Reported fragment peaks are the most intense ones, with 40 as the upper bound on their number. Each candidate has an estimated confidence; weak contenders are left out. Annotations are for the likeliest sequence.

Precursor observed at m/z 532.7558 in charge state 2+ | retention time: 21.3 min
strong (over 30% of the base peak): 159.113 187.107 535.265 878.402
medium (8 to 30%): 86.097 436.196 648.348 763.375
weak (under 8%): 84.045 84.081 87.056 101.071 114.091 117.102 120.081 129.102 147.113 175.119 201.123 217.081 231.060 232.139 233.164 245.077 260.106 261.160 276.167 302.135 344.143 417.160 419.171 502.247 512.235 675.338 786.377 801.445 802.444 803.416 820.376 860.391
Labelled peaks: y1 +R 175.12, y2 +T 276.17, y3 +C(cam) 436.20, y4 +V 535.27, y5 +I 648.35, y6 +D 763.38, y7 +D 878.40, b2 +SV 187.11, b3 +D 302.14, b4 +D 417.16, y3-17 419.17, y7-18 860.39, b5-18 512.24, a2 159.11, int(DD) 231.06, int(VC(cam)) 260.11, int(DDI) 344.14, immonium L/I 86.10
Peptide call: SVDDIVC(cam)TR 0.99
Mods: carbamidomethylation on C7; Elemental formula: C42H73N13O17S; Calculated mass: 1063.4968 Da; Explained intensity: 83%; Bonds covered: 7 of 8; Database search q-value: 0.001; Source protein: Fatty acid-binding protein, muscle (NEZAVI_LOCUS14214, A0A9P0MWI2); Order not shown by the fragments: S1-V2

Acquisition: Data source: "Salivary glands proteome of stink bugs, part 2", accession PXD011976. Species of origin: Nezara viridula. Experimental condition: material: salivary glands; sex and stage: mature female; extract: soluble protein extract, trypsin digest. Digestion of the proteins employed trypsin. The instrument used was Q Exactive Plus.